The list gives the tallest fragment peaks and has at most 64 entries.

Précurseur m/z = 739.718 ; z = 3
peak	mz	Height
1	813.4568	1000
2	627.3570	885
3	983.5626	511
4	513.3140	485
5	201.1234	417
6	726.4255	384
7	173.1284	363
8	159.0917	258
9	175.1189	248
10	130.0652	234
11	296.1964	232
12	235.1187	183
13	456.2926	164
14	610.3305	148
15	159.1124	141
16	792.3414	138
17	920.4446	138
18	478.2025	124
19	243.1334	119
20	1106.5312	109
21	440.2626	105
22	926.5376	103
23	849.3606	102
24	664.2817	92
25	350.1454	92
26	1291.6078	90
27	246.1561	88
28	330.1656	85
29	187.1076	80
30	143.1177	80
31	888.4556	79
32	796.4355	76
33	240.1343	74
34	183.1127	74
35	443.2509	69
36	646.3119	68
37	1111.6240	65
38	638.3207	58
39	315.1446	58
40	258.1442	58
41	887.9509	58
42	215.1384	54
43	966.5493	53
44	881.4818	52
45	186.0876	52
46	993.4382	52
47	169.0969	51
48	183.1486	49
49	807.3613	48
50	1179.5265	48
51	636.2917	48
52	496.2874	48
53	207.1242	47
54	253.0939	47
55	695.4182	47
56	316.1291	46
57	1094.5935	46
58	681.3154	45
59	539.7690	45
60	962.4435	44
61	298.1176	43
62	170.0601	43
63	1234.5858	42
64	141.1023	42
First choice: ISLEPHDGAWQGLSVNGPIAR, 99%
Mods: none | Elemental formula: C98H153N29O30 | Explained intensity: 84% | Source protein: Putative amidase AmiB2 (amiB2, P9WQ97) | Protein's organism: Mycobacterium tuberculosis | Precursor neutral mass: 2216.132 Da | Stretches of unproven order: I1-S2, L3-E4, P5-A9, P18-I19
Fragment ions:
159.0917 → imm W
159.1124 → int. SV-28
169.0969 → int. SV-18
173.1284 → a2
175.1189 → y1
183.1127 → b2-18
186.0876 → int. QG
187.1076 → int. SV
201.1234 → b2
207.1242 → int. PH-28
215.1384 → int. LE-28
235.1187 → int. PH
240.1343 → int. GLS-18
243.1334 → int. LE
246.1561 → y2
253.0939 → int. HD
258.1442 → int. GLS
296.1964 → b3-18
315.1446 → int. WQ
330.1656 → int. SLE
350.1454 → int. PHD
443.2509 → b4
456.2926 → y4
478.2025 → int. PHDGA
496.2874 → y5-17
513.3140 → y5
610.3305 → y6-17
627.3570 → y6
646.3119 → b12^2
664.2817 → int. PHDGAW
726.4255 → y7
796.4355 → y8-17
813.4568 → y8
887.9509 → y17^2
888.4556 → y17^2 M+1
920.4446 → b9
926.5376 → y9
983.5626 → y10
1094.5935 → y11-17
1106.5312 → b10
1111.6240 → y11
1234.5858 → b11
1291.6078 → b12

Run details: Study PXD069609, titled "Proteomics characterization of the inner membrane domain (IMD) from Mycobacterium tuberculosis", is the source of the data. The specimen is from Mycobacterium tuberculosis TBR27. Experimental condition: material: inner membrane domain fraction; medium: Middlebrook 7H9 with OADC. Proteolysis was carried out with trypsin. Recorded on Q Exactive.